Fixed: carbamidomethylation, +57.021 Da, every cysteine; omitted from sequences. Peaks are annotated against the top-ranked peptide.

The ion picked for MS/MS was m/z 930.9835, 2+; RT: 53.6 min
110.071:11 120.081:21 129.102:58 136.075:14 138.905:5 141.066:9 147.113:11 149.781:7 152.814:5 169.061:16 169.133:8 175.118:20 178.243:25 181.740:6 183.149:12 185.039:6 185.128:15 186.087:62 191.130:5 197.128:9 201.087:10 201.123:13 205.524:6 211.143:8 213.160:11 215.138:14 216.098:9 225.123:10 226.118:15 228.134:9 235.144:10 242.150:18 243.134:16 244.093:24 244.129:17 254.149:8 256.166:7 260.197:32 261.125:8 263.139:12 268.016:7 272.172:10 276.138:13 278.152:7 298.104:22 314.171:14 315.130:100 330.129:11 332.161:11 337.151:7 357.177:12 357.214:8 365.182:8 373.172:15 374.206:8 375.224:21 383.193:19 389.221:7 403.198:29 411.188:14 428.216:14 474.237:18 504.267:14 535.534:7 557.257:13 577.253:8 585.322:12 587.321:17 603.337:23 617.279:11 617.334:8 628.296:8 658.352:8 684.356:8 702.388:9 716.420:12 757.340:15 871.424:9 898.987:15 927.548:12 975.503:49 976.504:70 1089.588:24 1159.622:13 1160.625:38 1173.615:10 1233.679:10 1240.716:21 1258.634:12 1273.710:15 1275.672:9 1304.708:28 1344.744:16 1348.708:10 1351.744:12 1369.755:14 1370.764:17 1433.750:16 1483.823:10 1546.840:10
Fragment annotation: 260.197: y2 +KL, 375.224: y3 +D, 504.267: y4 +E, 603.337: y5 +V, 716.420: y6 +I, 1233.679: y10, 1304.708: y11 +A, 1433.750: y12 +E, 1546.840: y13 +L, 186.087: b2 +AN, 315.130: b3 +E, 428.216: b4 +L, 557.257: b5 +E, 628.296: b6 +A, 757.340: b7 +E, 1258.634: b11, 357.214: y3-H2O, 585.322: y5-H2O, 927.548: y8-CH4SO, 1240.716: y11-CH4SO, 1369.755: y12-CH4SO, 169.061: b2-NH3, 298.104: b3-NH3, 411.188: b4-NH3, 898.987: parent-CH4SO^2, 314.171: internal LEA, 330.129: internal EAE, 357.177: internal NEL, 373.172: internal EDK, 389.221: internal IM[+15.9949]K, 1370.764: y12-CH4SO isotope
What it could be:
1. ANELEAEIM[+15.9949]KIVEDKL (confidence 99%)
Modifications: oxidation on M9
Error: -1.4 ppm
Bond coverage: 11 of 15
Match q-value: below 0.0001
Precursor neutral mass: 1859.952 Da
Order taken from the database: A1-N2, I8-K10, K15-L16

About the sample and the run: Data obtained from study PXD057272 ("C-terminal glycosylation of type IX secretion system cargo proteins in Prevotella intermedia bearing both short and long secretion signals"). The sample originates from Prevotella intermedia ATCC 25611 = DSM 20706. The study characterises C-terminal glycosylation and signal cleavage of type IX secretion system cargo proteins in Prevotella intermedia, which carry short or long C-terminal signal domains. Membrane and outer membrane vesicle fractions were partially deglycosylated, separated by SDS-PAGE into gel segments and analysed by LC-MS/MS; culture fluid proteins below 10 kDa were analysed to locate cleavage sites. Conditions of this sample: strain: ATCC 25611; medium: brain-heart infusion and tryptic soy broth with hemin, vitamin K and cysteine; time: 24 h growth. Enzymatic digestion was performed using trypsin. The mass spectrometer was Orbitrap Fusion Lumos.